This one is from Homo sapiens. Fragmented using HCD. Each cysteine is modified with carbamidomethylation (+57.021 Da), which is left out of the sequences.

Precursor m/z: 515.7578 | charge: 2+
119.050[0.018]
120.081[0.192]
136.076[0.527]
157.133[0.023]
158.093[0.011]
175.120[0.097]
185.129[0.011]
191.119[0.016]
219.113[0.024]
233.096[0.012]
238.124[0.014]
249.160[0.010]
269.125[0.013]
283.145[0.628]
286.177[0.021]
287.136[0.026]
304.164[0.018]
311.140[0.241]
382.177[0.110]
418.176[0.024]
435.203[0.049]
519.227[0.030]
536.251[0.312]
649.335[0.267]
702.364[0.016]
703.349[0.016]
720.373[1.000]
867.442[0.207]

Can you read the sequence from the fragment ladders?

Taking the precursor at m/z 515.7578 with its charge of 2+, we get a neutral mass of 1029.501 Da.

y ions read from the C-terminal end; the starting point is water plus a proton (19.018):
y1 175.120: +156.102 = R
y2 304.164: +129.044 = E
y3 435.203: +131.039 = M
y4 536.251: +101.048 = T
y5 649.335: +113.084 = L/I
y6 720.373: +71.038 = A
y7 867.442: +147.069 = F
Intact peptide (MH+) less the final y ion: 163.07 = Y

Reading from the N-terminal end, the b series starts at a proton (1.007):
b2 311.140: +310.133 = a gap that fits F + Y (order open)
b3 382.177: +71.037 = A

Answer: the peptide is YFAITMER, with calculated mass 1029.495 Da. Telling L from I takes more than these masses.

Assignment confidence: high, 99%
Explained peaks: 120.081 [immonium F]; 136.076 [immonium Y]; 157.133 [AI-CO internal]; 158.093 [y1-NH3]; 175.120 [y1]; 185.129 [AI internal]; 191.119 [FA-CO internal]; 219.113 [FA internal]; 233.096 [TM internal]; 283.145 [a2]; 286.177 [AIT internal]; 287.136 [y2-NH3]; 304.164 [y2]; 311.140 [b2]; 382.177 [b3]; 418.176 [y3-NH3]; 435.203 [y3]; 519.227 [y4-NH3]; 536.251 [y4]; 649.335 [y5]; 702.364 [y6-H2O]; 703.349 [y6-NH3]; 720.373 [y6]; 867.442 [y7]